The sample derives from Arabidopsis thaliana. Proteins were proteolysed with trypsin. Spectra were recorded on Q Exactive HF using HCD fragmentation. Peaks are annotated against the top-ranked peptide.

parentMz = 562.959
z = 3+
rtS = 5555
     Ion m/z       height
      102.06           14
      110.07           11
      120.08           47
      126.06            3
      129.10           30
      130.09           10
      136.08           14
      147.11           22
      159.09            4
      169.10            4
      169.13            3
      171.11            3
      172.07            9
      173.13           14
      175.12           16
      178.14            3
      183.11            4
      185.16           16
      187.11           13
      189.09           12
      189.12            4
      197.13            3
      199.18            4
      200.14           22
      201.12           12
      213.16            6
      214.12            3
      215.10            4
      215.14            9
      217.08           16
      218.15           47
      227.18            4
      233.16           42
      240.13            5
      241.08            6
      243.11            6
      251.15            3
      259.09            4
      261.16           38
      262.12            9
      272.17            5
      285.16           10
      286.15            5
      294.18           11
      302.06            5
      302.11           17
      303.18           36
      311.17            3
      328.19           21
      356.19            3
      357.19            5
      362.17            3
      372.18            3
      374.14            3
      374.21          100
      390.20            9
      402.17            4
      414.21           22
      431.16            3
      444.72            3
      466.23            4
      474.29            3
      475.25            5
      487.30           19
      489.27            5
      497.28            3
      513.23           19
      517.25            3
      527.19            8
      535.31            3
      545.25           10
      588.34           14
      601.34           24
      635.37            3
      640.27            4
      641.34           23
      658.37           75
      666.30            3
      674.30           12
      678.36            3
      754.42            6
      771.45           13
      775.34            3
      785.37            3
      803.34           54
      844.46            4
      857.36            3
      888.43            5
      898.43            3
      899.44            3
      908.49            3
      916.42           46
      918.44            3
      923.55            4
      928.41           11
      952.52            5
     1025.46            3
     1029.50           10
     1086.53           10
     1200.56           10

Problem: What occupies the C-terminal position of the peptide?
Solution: Arginine (R).

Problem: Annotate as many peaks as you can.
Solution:
  102.06 Imm-E
  110.07 Imm-H
  136.08 Imm-Y
  171.11 int. LG
  172.07 int. GN
  175.12 y1
  199.18 int. IL-CO
  227.18 int. IL
  241.08 int. EE-H2O
  251.15 int. IH
  259.09 int. EE
  285.16 int. LGN
  286.15 y3-NH3
  303.18 y3
  356.19 int. GNIA
  357.19 y4-NH3
  374.21 y4
  402.17 b6++
  414.21 b3
  487.30 y5
  527.19 int. HMEE
  545.25 b4
  601.34 y6
  641.34 y7-NH3
  658.37 y7
  674.30 b5
  754.42 y8-NH3
  771.45 y8
  775.34 a6
  803.34 b6
  888.43 a7
  916.42 b7
  1029.50 b8
  1086.53 b9
  1200.56 b10

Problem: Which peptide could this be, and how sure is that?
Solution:
1) YIHMEEILGNIAGAR (confidence 0.99)

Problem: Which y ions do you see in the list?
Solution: y1, y3, y4, y5, y6, y7 and y8.

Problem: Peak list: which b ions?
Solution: b3, b4, b5, b6, b7, b8, b9 and b10.